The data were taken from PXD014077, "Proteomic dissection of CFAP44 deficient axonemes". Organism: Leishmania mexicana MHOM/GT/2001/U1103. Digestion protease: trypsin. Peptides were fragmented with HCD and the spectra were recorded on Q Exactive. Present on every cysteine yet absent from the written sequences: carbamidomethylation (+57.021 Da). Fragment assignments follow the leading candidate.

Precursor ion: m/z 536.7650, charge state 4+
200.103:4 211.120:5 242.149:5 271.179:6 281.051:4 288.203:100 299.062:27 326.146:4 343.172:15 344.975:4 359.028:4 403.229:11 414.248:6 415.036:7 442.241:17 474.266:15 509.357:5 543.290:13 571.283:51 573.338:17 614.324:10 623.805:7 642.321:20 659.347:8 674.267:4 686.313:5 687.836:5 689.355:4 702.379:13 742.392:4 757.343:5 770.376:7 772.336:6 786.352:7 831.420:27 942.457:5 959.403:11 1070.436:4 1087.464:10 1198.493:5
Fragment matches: y2 +LR at 288.203, y3 +D at 403.229, y4 +A at 474.266, y5 +V at 573.338, y6 +E at 702.379, y11²⁺ at 623.805, y12²⁺ +Q at 687.836, b3 +ARD at 343.172, b4 +V at 442.241, b5 +E at 571.283, b6 +A at 642.321, b7 +Q at 770.376, b12²⁺ at 686.313, b14²⁺ +AE at 786.352, y2-NH3 at 271.179, b2-NH3 at 211.120, b3-NH3 at 326.146, a4 at 414.248, a5 at 543.290, a6 at 614.324, int(AQ) at 200.103
Shortlist:
#1 ARDVEAQQSDRDAEVADLR (99%)
Molecular formula: C85H142N30O35 | Calculated mass: 2143.0254 Da | Precursor error: +2.6 ppm | Share of listed intensity explained: 70% | Bonds covered: 12 of 18 | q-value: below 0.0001 | From protein: Flagellar attachment zone protein 1 conserved domain-containing protein (LMXM_22_1320, E9AVW4) | Organism: Leishmania mexicana | Measured neutral mass: 2143.031 Da | Residues the ladder does not order: A1-D3, S9-D12, L18-R19